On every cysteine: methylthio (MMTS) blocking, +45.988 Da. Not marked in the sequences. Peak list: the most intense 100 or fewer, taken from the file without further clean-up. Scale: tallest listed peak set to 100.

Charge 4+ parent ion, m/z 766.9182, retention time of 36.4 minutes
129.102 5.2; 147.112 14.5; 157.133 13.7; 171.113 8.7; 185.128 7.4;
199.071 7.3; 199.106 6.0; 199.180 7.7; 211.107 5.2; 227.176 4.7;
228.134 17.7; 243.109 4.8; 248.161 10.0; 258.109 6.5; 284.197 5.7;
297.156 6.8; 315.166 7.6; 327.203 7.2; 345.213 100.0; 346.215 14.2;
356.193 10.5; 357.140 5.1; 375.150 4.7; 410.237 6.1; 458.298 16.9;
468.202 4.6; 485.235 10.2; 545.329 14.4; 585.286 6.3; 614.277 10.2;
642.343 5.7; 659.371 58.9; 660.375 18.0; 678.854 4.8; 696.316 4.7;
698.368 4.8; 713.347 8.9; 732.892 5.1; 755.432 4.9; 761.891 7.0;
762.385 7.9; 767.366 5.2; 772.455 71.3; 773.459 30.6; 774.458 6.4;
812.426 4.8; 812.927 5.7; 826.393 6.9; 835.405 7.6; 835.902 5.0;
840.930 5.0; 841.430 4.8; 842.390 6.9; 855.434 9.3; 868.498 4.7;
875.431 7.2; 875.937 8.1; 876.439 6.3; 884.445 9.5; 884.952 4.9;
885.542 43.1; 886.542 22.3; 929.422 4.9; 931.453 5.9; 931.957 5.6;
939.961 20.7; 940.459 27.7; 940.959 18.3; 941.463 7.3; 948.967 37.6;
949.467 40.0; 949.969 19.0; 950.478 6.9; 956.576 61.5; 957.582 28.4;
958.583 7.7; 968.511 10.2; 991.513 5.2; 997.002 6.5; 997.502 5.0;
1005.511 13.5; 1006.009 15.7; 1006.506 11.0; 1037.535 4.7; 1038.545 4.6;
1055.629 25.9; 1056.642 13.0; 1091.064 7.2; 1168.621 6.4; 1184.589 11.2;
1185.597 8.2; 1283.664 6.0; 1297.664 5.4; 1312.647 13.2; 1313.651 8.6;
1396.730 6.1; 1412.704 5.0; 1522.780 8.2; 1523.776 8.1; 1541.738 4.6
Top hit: LNQEEVESLNRPITGSEIVAIINSLPTK, 99%
Modified residues: none; Monoisotopic mass: 3063.6452 Da; Mass error: -0.5 ppm; Intensity explained: 83%; Bonds covered: 23 of 27; Species: Homo sapiens; Measured neutral mass: 3063.644 Da
Annotation:
129.102  y1-H2O+
147.112  y1+
157.133  internal AI-CO
171.113  internal VA
185.128  internal AI
199.106  internal PT
199.180  internal II-CO
211.107  b2-NH3+
227.176  internal II
228.134  b2+
243.109  internal NQ
248.161  y2+
258.109  internal QE
284.197  internal IVA
297.156  internal SLN-H2O
315.166  internal SLN
327.203  y3-H2O+
345.213  y3+
346.215  y3+ M+1
356.193  b3+
375.150  internal TGSE
458.298  y4+
485.235  b4+
545.329  y5+
585.286  internal PITGSE
614.277  b5+
642.343  y6-NH3+
659.371  y6+
660.375  y6+ M+1
696.316  b6-NH3+
713.347  b6+
755.432  y7-NH3+
761.891  b13++
772.455  y7+
773.459  y7+ M+1
774.458  y7+ M+2
812.426  b14++
812.927  b14++ M+1
840.930  b15++
841.430  b15++ M+1
842.390  b7+
875.431  b16-H2O++
875.937  b16-H2O++ M+1
876.439  b16-H2O++ M+2
884.445  b16++
884.952  b16++ M+1
885.542  y8+
886.542  y8+ M+1
929.422  b8+
939.961  b17-H2O++
940.459  b17-NH3++
940.959  b17-NH3++ M+1
941.463  b17-NH3++ M+2
948.967  b17++
949.467  b17++ M+1
949.969  b17++ M+2
950.478  b17++ M+3
956.576  y9+
957.582  y9+ M+1
958.583  y9+ M+2
997.002  b18-NH3++
997.502  b18-NH3++ M+1
1005.511  b18++
1006.009  b18++ M+1
1006.506  b18++ M+2
1312.647  b11+
1313.651  b11+ M+1
1522.780  b13+
1523.776  b13+ M+1

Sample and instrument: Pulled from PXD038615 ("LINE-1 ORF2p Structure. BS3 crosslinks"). Species: Homo sapiens. Sample conditions: material: purified full-length ORF2p protein; treatment: BS3 cross-linker. Enzymatic digestion was performed using trypsin. The fragmentation method was HCD, and the measurements were made on Orbitrap Exploris 480.